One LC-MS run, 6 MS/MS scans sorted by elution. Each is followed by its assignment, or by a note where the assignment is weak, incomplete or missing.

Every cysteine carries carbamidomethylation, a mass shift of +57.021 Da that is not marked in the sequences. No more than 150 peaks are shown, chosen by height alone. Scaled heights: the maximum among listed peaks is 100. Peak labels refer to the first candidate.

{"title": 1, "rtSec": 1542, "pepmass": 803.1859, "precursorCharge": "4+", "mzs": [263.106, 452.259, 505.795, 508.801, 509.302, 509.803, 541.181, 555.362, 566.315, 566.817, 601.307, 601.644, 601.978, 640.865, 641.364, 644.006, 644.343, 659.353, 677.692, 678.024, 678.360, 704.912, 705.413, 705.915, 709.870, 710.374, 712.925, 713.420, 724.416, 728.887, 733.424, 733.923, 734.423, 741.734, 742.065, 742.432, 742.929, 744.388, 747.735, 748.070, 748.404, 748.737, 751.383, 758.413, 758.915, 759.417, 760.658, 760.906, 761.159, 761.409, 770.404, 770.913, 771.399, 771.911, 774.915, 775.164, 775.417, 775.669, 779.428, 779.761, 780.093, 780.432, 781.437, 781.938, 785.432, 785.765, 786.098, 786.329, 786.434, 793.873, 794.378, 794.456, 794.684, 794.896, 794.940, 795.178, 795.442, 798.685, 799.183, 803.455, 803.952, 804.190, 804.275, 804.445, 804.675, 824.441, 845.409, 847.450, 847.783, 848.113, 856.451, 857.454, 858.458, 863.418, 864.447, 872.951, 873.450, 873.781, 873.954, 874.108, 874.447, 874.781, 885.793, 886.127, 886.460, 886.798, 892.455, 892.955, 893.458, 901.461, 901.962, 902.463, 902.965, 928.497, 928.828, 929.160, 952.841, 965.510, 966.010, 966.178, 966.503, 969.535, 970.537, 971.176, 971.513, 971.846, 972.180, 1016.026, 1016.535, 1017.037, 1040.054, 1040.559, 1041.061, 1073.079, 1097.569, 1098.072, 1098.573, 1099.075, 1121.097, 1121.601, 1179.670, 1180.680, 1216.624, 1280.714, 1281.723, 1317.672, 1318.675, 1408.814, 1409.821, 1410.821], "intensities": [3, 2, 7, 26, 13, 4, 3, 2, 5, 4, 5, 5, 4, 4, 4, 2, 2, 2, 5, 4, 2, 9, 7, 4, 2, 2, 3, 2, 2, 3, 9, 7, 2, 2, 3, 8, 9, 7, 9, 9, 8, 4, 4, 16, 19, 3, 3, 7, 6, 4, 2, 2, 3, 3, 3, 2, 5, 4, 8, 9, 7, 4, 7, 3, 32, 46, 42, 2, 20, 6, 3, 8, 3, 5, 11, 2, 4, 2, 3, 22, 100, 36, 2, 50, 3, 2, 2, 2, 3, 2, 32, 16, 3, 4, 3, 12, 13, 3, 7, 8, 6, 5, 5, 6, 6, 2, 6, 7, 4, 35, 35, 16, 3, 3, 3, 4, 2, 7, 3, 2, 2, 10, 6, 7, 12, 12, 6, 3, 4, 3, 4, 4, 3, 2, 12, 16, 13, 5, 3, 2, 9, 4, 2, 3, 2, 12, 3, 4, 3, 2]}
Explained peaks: y10++ 508.80, y11++ +N(+0.98) 566.32, y13+ +GE 1317.67, y13++ 659.35, y14++ +T 709.87, y17++ +PQT 872.95, y18++ +G 901.46, y18+++ 601.31, y19++ +K 965.51, y19+++ 644.01, y20++ +T 1016.03, y20+++ 677.69, y22++ +PI 1121.10, y22+++ 747.74, y23+++ +L 785.43, y25+++ +AD 847.45, y26+++ +D 885.79, y27+++ +K 928.50, y29+++ +GA 971.18, y30++++ +K 760.66, b6+ 555.36, b9+ +DAD 856.45, b10+ +L 969.54, b12+ +PI 1179.67, b13+ +T 1280.71, b13++ 640.87, b14+ +K 1408.81, b14++ 704.91, b15++ +G 733.42, b21++ 1040.05, b22++ +N(+0.98) 1097.57, y15-H2O++ 751.38, y17-NH3++ 864.45, y18-H2O++ 892.46, b15-H2O++ 724.42, prec-H2O++++ 798.69, y10++ isotope 509.30, y10++ 2nd isotope 509.80, y11++ isotope 566.82, y18+++ isotope 601.64, y18+++ 2nd isotope 601.98, b13++ isotope 641.36, y19+++ isotope 644.34, y20+++ isotope 678.02, y20+++ 2nd isotope 678.36, b14++ isotope 705.41, b14++ 2nd isotope 705.92, y14++ isotope 710.37, b15++ isotope 733.92, b15++ 2nd isotope 734.42, y22+++ isotope 748.07, y22+++ 2nd isotope 748.40, y22+++ 3rd isotope 748.74, y30++++ isotope 760.91, y30++++ 2nd isotope 761.16, y30++++ 3rd isotope 761.41, y23+++ isotope 785.77, y23+++ 2nd isotope 786.10, y23+++ 3rd isotope 786.43, y25+++ isotope 847.78, y25+++ 2nd isotope 848.11, b9+ isotope 857.45, b9+ 2nd isotope 858.46, y17++ isotope 873.45, y17++ 2nd isotope 873.95, y26+++ isotope 886.13, y26+++ 2nd isotope 886.46, y26+++ 3rd isotope 886.80, y18-H2O++ isotope 892.96, y18-H2O++ 2nd isotope 893.46, y18++ isotope 901.96, y18++ 2nd isotope 902.46, y18++ 3rd isotope 902.97, y27+++ isotope 928.83, y27+++ 2nd isotope 929.16, y19++ isotope 966.01, b10+ isotope 970.54, y29+++ isotope 971.51, y29+++ 2nd isotope 971.85, y29+++ 3rd isotope 972.18, y20++ isotope 1016.54, y20++ 2nd isotope 1017.04, b21++ isotope 1040.56, b21++ 2nd isotope 1041.06, b22++ isotope 1098.07, b22++ 2nd isotope 1098.57, b22++ 3rd isotope 1099.08, y22++ isotope 1121.60, b12+ isotope 1180.68, b13+ isotope 1281.72, y13+ isotope 1318.68, b14+ isotope 1409.82, b14+ 2nd isotope 1410.82
Shortlist: {"GLKGAKDADLPITKGPQTTGEN(+0.98)GKGGSVRSRL": "95%"}
Calculated monoisotopic mass: 3208.7164 Da
Protein's organism: Chlamydomonas reinhardtii

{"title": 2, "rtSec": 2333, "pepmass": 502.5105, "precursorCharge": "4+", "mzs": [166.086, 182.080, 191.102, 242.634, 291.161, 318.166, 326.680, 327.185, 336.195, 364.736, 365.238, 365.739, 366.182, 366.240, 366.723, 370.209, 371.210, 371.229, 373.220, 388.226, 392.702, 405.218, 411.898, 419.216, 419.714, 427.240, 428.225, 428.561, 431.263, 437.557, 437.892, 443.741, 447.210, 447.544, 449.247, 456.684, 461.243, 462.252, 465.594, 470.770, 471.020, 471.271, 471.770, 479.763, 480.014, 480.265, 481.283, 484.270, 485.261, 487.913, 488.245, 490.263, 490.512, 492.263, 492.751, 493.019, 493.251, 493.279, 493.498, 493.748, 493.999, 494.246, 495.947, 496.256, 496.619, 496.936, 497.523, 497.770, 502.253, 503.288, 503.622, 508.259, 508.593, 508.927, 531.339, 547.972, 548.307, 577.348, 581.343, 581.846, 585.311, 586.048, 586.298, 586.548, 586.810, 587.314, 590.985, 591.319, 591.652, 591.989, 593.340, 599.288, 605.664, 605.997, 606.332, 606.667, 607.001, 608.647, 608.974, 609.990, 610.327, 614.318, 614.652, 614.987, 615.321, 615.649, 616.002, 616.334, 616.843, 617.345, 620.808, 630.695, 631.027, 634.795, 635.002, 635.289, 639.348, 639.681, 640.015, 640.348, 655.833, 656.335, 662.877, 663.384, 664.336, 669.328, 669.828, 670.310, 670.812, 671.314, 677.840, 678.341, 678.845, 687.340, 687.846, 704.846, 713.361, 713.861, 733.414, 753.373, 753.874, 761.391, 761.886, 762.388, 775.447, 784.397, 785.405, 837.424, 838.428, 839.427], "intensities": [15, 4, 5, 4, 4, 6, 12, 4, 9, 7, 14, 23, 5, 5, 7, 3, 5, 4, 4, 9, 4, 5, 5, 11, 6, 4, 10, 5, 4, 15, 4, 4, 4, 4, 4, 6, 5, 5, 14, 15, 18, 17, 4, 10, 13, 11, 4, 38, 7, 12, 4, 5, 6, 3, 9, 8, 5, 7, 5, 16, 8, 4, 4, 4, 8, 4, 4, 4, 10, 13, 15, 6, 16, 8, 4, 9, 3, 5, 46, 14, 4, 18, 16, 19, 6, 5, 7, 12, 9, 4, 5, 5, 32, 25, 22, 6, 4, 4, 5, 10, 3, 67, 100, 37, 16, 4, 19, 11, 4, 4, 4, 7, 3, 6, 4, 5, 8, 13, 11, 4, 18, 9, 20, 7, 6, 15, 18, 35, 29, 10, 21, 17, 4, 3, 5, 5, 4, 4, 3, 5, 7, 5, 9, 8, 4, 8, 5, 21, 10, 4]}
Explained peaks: y1+ +F 166.09, y13++ 677.84, y14++ +A 713.36, y15++ +P 761.89, y15+++ 508.26, b4+ 427.24, b5++ +G 242.63, b6++ +P 291.16, b7++ +A 326.68, b19+++ 614.32, y13-NH3++ 669.33, y14-NH3++ 704.85, y15-NH3++ 753.37, b7-NH3++ 318.17, b11-NH3++ 496.26, y15+++ isotope 508.59, y15+++ 2nd isotope 508.93, b19+++ isotope 614.65, b19+++ 2nd isotope 614.99, b19+++ 3rd isotope 615.32, y13-NH3++ isotope 669.83, y13++ isotope 678.34, y13++ 2nd isotope 678.85, y14++ isotope 713.86, y15-NH3++ isotope 753.87, y15++ isotope 762.39
Shortlist: {"RVNGGPAGEGLDKLHPGGQF picked at isotope +1": "40%"}

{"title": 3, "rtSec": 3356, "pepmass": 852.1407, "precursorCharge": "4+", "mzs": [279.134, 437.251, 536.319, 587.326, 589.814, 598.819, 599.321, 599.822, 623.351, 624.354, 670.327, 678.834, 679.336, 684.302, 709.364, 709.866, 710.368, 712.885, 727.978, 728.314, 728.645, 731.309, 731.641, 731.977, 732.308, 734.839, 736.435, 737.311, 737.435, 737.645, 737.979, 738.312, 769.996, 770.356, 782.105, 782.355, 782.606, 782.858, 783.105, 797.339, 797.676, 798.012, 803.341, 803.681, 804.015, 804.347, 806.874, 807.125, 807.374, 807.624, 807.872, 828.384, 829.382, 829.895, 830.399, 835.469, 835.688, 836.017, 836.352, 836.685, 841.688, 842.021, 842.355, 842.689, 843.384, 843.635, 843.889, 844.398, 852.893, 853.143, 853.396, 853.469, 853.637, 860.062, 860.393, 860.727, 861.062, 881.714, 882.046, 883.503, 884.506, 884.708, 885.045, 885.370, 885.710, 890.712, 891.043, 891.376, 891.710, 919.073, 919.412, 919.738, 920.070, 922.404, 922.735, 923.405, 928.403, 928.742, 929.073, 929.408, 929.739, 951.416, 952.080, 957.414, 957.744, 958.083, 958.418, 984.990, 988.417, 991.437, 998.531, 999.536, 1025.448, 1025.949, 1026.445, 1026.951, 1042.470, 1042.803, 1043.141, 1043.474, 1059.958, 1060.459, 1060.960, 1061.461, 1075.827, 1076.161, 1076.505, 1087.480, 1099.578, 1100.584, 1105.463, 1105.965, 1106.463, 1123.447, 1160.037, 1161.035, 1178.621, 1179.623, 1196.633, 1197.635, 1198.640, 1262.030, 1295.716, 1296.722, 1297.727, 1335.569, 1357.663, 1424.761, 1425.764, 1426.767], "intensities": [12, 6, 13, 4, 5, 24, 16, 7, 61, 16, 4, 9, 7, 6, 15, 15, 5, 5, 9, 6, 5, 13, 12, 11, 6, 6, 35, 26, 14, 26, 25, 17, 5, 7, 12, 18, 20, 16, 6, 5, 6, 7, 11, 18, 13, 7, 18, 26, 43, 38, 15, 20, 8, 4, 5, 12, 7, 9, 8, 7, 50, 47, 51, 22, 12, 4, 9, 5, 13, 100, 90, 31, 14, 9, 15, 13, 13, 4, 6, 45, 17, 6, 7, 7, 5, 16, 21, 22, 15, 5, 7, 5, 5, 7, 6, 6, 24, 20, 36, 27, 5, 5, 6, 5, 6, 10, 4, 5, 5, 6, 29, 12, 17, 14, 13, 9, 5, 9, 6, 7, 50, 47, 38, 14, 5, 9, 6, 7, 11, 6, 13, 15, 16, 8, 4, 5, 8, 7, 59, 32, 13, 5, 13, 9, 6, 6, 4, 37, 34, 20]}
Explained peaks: y3+ +RVY 437.25, y4+ +V 536.32, y5+ +S 623.35, y6+ +L 736.44, y7+ +F 883.50, y8+ +D 998.53, y9+ +T 1099.58, y10+ +P 1196.63, y10++ 598.82, y11++ +C 678.83, y19++ 1160.04, y21+++ +CV 860.06, b8+ 828.38, b9+ +C 988.42, b10+ +V 1087.48, b18++ 1025.45, b19++ +C 1105.46, b19+++ 737.31, b21+++ +PT 803.34, b22++ +D 1262.03, b22+++ 841.69, b23++ +F 1335.57, b23+++ 890.71, b24+++ +L 928.40, b25+++ +S 957.41, b27+++ +VR 1042.47, y10-H2O+ 1178.62, y10-H2O++ 589.81, y11-NH3++ 670.33, y10++ isotope 599.32, y10++ 2nd isotope 599.82, y5+ isotope 624.35, y11++ isotope 679.34, y6+ isotope 737.44, b19+++ isotope 737.65, b19+++ 2nd isotope 737.98, b19+++ 3rd isotope 738.31, b21+++ isotope 803.68, b21+++ 2nd isotope 804.02, b21+++ 3rd isotope 804.35, b8+ isotope 829.38, b22+++ isotope 842.02, b22+++ 2nd isotope 842.36, b22+++ 3rd isotope 842.69, y21+++ isotope 860.39, y21+++ 2nd isotope 860.73, y21+++ 3rd isotope 861.06, y7+ isotope 884.51, b23+++ isotope 891.04, b23+++ 2nd isotope 891.38, b23+++ 3rd isotope 891.71, b24+++ isotope 928.74, b24+++ 2nd isotope 929.07, b24+++ 3rd isotope 929.41, b25+++ isotope 957.74, b25+++ 2nd isotope 958.08, b25+++ 3rd isotope 958.42, y8+ isotope 999.54, b18++ isotope 1025.95, b18++ 2nd isotope 1026.45, b18++ 3rd isotope 1026.95, b27+++ isotope 1042.80, b27+++ 2nd isotope 1043.14, b27+++ 3rd isotope 1043.47, y9+ isotope 1100.58, b19++ isotope 1105.97, b19++ 2nd isotope 1106.46, y10-H2O+ isotope 1179.62, y10+ isotope 1197.64, y10+ 2nd isotope 1198.64
Shortlist: {"ASAPRTEDCVGCKRCETACPTDFLSVRVY": "99%"}
Calculated monoisotopic mass: 3404.5370 Da
Protein's organism: Chlamydomonas reinhardtii
Cleavage: one end was not made by the enzyme

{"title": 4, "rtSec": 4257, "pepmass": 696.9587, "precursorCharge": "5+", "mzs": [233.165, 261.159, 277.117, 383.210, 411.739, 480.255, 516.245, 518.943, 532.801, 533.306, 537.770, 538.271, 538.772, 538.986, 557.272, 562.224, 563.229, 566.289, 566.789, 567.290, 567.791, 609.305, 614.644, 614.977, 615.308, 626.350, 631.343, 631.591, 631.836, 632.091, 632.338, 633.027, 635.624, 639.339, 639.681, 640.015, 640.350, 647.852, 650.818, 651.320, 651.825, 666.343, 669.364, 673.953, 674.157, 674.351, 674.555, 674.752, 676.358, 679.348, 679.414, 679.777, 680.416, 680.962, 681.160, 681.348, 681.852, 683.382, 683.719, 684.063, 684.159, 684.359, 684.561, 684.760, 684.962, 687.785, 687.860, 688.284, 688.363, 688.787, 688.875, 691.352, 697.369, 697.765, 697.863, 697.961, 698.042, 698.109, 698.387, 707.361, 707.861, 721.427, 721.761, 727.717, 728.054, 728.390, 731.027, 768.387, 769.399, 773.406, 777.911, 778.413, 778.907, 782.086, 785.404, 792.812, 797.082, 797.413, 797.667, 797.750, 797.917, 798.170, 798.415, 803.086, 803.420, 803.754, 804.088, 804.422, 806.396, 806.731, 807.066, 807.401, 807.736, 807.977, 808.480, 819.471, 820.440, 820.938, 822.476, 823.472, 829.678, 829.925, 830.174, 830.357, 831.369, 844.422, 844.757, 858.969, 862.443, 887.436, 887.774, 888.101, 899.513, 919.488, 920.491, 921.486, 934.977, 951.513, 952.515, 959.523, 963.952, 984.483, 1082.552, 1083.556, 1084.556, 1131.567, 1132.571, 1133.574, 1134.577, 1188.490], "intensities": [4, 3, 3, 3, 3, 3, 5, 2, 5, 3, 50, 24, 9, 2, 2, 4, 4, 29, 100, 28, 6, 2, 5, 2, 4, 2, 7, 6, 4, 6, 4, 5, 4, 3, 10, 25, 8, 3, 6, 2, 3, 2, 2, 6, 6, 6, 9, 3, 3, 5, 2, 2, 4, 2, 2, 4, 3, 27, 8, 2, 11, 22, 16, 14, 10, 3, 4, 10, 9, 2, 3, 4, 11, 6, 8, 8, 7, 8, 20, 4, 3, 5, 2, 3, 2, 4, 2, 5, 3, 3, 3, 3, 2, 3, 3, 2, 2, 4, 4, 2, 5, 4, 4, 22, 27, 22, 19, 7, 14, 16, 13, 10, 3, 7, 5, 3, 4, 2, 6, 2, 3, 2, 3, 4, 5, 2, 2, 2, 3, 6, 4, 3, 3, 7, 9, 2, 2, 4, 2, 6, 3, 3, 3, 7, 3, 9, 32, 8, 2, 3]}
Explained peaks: y6+ 721.43, y7+ +T 822.48, y7++ 411.74, y8+ +E 951.51, y9++ +I 532.80, y14++ 820.44, y16++ +ND 934.98, y19+++ +IKA 727.72, y21+++ +PE 803.09, y29^5 673.95, b7+ 862.44, b8++ +P 480.26, b9++ +D 537.77, b11++ +PE 650.82, b12++ +I 707.36, b16+++ 614.64, b18+++ +SI 681.35, b21+++ +M(+15.99)LD 806.40, y2-H2O+ 277.12, y19-NH3++ 1082.55, b14-H2O++ 797.92, prec-CH4SO^5 684.16, y9++ isotope 533.31, b9++ isotope 538.27, b9++ 2nd isotope 538.77, b16+++ isotope 614.98, b16+++ 2nd isotope 615.31, b11++ isotope 651.32, b11++ 2nd isotope 651.83, y29^5 isotope 674.16, prec-CH4SO^5 isotope 684.36, prec-CH4SO^5 2nd isotope 684.56, prec-CH4SO^5 3rd isotope 684.76, b12++ isotope 707.86, y19+++ isotope 728.05, y19+++ 2nd isotope 728.39, b14-H2O++ isotope 798.42, y21+++ isotope 803.42, y21+++ 2nd isotope 803.75, y21+++ 3rd isotope 804.09, b21+++ isotope 806.73, b21+++ 2nd isotope 807.07, b21+++ 3rd isotope 807.40, y14++ isotope 820.94, y7+ isotope 823.47, y8+ isotope 952.52
Shortlist: {"DGRTIRYPDPEIKANDSIM(+15.99)LDIETGKIKEF": "90%"}
Calculated monoisotopic mass: 3479.7606 Da
Protein's organism: Chlamydomonas reinhardtii
Cleavage: one end was not made by the enzyme

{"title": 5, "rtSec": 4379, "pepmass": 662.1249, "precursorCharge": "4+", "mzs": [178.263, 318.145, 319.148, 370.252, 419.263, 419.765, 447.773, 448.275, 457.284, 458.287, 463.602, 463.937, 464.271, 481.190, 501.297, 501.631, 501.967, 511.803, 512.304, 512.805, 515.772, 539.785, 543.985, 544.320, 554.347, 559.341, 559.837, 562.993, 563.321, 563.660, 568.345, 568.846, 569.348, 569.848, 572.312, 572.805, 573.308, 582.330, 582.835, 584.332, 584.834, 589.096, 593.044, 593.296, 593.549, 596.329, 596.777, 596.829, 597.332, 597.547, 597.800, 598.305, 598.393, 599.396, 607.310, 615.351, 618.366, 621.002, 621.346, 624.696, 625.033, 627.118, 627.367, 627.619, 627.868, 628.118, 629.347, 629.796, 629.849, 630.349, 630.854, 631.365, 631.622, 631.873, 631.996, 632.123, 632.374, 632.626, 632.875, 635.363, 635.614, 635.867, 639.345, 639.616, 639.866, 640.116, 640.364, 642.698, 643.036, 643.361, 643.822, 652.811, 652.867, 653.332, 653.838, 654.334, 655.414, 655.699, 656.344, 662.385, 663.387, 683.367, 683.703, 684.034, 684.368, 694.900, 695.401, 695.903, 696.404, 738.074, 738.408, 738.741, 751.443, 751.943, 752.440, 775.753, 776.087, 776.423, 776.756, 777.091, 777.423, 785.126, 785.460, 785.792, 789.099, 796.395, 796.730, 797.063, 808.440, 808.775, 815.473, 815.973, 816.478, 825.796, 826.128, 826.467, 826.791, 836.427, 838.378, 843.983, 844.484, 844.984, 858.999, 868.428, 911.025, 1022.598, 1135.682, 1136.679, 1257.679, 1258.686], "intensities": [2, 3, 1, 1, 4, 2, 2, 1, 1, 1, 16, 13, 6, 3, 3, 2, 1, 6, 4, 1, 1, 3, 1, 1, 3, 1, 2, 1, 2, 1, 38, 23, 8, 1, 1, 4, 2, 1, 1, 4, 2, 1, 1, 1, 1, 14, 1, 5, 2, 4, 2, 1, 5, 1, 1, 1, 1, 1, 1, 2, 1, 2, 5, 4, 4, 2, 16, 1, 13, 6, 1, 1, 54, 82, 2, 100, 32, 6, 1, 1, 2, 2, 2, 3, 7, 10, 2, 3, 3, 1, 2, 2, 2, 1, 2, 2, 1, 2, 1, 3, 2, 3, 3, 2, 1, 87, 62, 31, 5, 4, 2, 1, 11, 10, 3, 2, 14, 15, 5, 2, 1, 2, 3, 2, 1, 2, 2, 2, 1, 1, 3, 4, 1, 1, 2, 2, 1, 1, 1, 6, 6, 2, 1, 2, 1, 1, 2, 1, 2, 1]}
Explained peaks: no ion series assigned
Shortlist: none found

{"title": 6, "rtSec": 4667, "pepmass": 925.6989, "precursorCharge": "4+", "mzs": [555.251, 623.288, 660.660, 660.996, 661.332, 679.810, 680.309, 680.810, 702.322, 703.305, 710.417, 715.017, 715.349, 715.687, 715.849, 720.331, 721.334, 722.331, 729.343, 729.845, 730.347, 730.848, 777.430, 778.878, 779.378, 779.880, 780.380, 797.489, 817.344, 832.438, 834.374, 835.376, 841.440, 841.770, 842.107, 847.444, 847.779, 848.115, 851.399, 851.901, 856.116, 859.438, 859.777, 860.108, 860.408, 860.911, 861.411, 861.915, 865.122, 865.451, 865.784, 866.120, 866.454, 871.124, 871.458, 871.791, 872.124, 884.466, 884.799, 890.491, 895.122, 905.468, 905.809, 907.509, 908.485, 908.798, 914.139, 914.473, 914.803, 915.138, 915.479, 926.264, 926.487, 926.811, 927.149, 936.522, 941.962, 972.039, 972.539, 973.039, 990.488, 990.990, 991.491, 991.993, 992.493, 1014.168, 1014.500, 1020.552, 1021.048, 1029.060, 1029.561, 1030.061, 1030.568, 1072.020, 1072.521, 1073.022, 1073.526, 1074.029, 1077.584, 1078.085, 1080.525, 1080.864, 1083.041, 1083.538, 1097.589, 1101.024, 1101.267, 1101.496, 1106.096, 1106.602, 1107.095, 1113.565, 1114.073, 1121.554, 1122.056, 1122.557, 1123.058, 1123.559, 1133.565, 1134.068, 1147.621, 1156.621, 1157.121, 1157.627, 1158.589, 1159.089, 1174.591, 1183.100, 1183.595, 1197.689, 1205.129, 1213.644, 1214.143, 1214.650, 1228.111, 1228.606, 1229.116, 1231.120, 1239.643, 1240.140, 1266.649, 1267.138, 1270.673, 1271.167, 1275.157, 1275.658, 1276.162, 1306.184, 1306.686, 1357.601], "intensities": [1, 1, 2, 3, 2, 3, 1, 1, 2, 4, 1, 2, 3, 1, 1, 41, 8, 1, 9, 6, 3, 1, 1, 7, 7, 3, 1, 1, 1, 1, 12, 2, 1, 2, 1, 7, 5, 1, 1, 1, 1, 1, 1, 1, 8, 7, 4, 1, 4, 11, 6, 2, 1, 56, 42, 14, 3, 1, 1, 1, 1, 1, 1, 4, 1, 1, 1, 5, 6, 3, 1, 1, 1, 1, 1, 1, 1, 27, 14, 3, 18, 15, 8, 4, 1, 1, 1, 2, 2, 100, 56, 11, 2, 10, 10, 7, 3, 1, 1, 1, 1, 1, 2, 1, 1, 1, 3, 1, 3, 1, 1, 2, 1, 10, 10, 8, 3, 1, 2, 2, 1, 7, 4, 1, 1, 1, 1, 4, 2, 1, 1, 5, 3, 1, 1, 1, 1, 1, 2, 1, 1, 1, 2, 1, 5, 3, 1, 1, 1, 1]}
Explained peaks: y19++ 941.96, y20++ +P 990.49, y20+++ 660.66, y21++ +Y 1072.02, y21+++ 715.02, y22++ +V 1121.55, y25++ +GGV 1228.11, y33+++ 1080.53, b15++ 679.81, b16++ +V 729.34, b17++ +V 778.88, b18++ +Y 860.41, b16-H2O++ 720.33, b18-H2O++ 851.40, y20+++ isotope 661.00, y20+++ 2nd isotope 661.33, b15++ isotope 680.31, b15++ 2nd isotope 680.81, y21+++ isotope 715.35, y21+++ 2nd isotope 715.69, b16++ isotope 729.85, b16++ 2nd isotope 730.35, b16++ 3rd isotope 730.85, b17++ isotope 779.38, b17++ 2nd isotope 779.88, b17++ 3rd isotope 780.38, b18-H2O++ isotope 851.90, b18++ isotope 860.91, b18++ 2nd isotope 861.41, b18++ 3rd isotope 861.92, y20++ isotope 990.99, y20++ 2nd isotope 991.49, y20++ 3rd isotope 991.99, y21++ isotope 1072.52, y21++ 2nd isotope 1073.02, y21++ 3rd isotope 1073.53, y33+++ isotope 1080.86, y22++ isotope 1122.06, y22++ 2nd isotope 1122.56, y22++ 3rd isotope 1123.06, y25++ isotope 1228.61, y25++ 2nd isotope 1229.12
Shortlist: {"VAM(+15.99)AAAEGQRGDAGGVVYPGGAFDPLGFAKDSSKSGEL picked at isotope +1": "60%"}

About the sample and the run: Sample from Chlamydomonas reinhardtii. Co-fractionation and crosslinking mass spectrometry to discover conserved protein complexes in Chlamydomonas reinhardtii. A native cell extract was separated by size exclusion chromatography. Each fraction was crosslinked with DSSO and digested with trypsin or chymotrypsin, and each digest was run twice. Sample details: run type: fraction series; strain: UTEX 90; material: whole-cell native extract; treatment: DSSO crosslinking (0.5 mM, 1 hour); extract: size exclusion chromatography fraction of native extract; fraction: SEC fraction 6. Peptides were produced with chymotrypsin as the protease. Instrument = Orbitrap Fusion Lumos; fragmentation = CID.